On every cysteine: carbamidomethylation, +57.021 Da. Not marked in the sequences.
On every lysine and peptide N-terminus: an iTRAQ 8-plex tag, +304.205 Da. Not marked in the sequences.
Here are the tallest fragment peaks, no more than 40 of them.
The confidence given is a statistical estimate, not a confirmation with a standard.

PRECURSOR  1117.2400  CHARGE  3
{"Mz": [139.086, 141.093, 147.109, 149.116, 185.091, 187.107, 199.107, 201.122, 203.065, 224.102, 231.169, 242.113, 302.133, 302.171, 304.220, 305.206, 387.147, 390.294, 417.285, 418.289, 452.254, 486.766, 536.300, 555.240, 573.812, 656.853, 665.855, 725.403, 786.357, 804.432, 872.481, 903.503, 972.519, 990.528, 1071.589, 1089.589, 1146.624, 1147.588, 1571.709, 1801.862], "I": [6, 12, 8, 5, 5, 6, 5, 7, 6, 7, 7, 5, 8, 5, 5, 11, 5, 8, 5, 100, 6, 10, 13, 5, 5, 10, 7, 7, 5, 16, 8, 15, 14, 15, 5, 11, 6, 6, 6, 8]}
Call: LPSSDVSVGTTVTPTGWGRPSDSASGISDVL, 0.90
Formula: C137[13C]7H233N38[15N]O52
Explained intensity: 62%
Neutral mass: 3348.698 Da
Specificity: one end was not made by the enzyme
Residues the ladder does not order: P2-D5, T10-T13, P14-D29, V30-L31
Interpreted peaks: 231.17 y2 | 1801.86 y18 | 418.29 b1 | 804.43 b5 | 903.50 b6 | 990.53 b7 | 1089.59 b8 | 1146.62 b9 | 972.52 b7-H2O | 1071.59 b8-H2O | 390.29 a1 | 185.09 int(PS) | 187.11 int(VS) | 199.11 int(TP) | 201.12 int(TV) | 203.07 int(SD) | 302.13 int(SDV) | 302.17 int(TTV) | 387.15 int(PSSD)

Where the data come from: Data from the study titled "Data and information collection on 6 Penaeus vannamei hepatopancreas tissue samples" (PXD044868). The biological source of the sample is Penaeus vannamei. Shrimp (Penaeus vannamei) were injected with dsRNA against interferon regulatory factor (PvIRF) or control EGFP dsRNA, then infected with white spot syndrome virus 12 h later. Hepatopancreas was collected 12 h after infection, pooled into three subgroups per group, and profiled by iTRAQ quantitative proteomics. The sample: material: hepatopancreas; treatment: white spot syndrome virus infection; time: 12 h post infection. The peptides result from digestion with trypsin. Acquisition was done on Q Exactive HF.